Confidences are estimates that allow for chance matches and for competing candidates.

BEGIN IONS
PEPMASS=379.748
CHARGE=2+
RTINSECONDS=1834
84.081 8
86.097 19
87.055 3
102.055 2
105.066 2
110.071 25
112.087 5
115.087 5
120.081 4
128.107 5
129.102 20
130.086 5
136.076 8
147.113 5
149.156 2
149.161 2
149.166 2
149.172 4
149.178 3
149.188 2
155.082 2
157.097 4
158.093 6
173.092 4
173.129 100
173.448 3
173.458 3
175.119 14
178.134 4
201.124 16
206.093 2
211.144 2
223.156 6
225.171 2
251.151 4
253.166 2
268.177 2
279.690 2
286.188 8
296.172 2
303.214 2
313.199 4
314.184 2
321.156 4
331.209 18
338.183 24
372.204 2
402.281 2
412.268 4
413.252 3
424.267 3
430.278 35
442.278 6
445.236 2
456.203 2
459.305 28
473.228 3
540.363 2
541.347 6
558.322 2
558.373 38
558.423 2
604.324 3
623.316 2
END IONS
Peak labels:
147.113: y1+
303.214: y2+
402.281: y3+
459.305: y4+
558.373: y5+
279.690: y5++
201.124: b2+
129.102: y1-H2O+
130.086: y1-NH3+
286.188: y2-NH3+
442.278: y4-NH3+
541.347: y5-NH3+
173.129: a2+
157.097: int. VG
313.199: int. GVR
412.268: int. VGVR
84.081: imm(K-NH3)
86.097: imm(L/I)
112.087: imm(R-NH3)
First choice: SIVGVRK, confident, 99%
Modifications: none | Formula: C33H63N11O9 | Intensity explained: 55% | Bonds covered: 5 of 6 | From protein: Precorrin-8X methylmutase (cbiC, D5RA12) | Taxon: Fusobacterium nucleatum | Precursor neutral mass: 757.481 Da | Stretches of unproven order: S1-I2

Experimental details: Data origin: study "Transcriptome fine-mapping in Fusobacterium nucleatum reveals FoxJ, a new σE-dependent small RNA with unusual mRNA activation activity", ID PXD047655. Organism(s): Fusobacterium nucleatum subsp. nucleatum ATCC 23726. Sample conditions: strain: ATCC 23726; material: cells; genome: NZ_CP028109.1. Digestion of the proteins employed trypsin. Mass spectrometer: Orbitrap Fusion. Fragmentation method: HCD.